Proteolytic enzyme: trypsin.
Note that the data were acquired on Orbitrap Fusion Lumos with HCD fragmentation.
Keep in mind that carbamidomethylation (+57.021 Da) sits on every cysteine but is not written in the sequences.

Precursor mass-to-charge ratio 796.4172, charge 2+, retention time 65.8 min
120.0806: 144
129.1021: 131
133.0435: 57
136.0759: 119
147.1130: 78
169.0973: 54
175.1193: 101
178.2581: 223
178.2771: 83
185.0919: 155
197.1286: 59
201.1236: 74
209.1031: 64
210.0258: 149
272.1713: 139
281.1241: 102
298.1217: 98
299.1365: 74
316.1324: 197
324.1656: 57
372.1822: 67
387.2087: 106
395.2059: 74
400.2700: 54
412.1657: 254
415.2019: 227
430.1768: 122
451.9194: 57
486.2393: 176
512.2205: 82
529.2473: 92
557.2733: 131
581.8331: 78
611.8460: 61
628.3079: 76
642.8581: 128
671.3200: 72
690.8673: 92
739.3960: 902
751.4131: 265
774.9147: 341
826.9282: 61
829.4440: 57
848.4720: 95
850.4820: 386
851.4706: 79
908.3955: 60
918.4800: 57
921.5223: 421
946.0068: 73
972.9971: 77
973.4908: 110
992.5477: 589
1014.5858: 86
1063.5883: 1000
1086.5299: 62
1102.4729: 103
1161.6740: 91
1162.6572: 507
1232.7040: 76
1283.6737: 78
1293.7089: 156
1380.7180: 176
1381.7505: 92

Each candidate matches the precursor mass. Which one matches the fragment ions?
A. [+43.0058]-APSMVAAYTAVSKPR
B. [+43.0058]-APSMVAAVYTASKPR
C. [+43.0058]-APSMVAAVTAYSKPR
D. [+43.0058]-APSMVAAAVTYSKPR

It's D: [+43.0058]-APSMVAAAVTYSKPR. A count of matched b and y ions gives 16 for A, 16 for B, 16 for C and 18 for D.

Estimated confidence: good
Fragment ions:
136.0759 imm Y
175.1193 y1
185.0919 internal-PS
201.1236 internal-VT
272.1713 y2
281.1241 b3-H2O
298.1217 internal-PSM-H2O
299.1365 b3
316.1324 internal-PSM
400.2700 y3
412.1657 b4-H2O
415.2019 internal-PSMV
430.1768 b4
486.2393 internal-PSMVA
529.2473 b5
557.2733 internal-PSMVAA
581.8331 y11(2+)
671.3200 b7
690.8673 y13(2+)
739.3960 y14(2+)
751.4131 y6
850.4820 y7
921.5223 y8
992.5477 y9
1063.5883 y10
1162.6572 y11
1293.7089 y12
1380.7180 y13